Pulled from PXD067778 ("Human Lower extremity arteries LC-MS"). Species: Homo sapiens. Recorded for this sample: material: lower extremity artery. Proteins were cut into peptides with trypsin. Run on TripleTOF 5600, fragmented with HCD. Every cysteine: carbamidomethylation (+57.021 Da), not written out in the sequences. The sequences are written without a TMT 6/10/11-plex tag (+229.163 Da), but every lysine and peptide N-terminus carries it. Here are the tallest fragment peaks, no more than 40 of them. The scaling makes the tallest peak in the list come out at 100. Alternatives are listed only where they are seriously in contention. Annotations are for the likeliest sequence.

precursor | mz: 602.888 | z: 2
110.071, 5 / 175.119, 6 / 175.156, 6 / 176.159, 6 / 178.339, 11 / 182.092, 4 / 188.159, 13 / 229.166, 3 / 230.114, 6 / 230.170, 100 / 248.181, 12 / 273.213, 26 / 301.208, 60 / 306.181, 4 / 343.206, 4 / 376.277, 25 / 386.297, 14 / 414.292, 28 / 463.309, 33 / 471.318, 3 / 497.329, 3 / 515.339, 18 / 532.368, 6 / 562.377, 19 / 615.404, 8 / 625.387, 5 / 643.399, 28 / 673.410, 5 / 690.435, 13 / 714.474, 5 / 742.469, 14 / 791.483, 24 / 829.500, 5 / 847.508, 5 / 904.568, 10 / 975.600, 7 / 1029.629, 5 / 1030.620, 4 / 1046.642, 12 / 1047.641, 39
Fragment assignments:
376.277  y1 +K
463.309  y2 +S
562.377  y3 +V
690.435  y4 +Q
791.483  y5 +T
904.568  y6 +I
301.208  b1 +A
414.292  b2 +I
515.339  b3 +T
643.399  b4 +Q
742.469  b5 +V
829.500  b6 +S
673.410  y4-NH3
497.329  b3-H2O
625.387  b4-H2O
273.213  a1
386.297  a2
615.404  a4
714.474  a5
230.114  int(TQ)
230.170  tag ion
Possible peptides:
- AITQVSK | high, 98%
Explained intensity: 75%
Cleavages seen: 6 of 6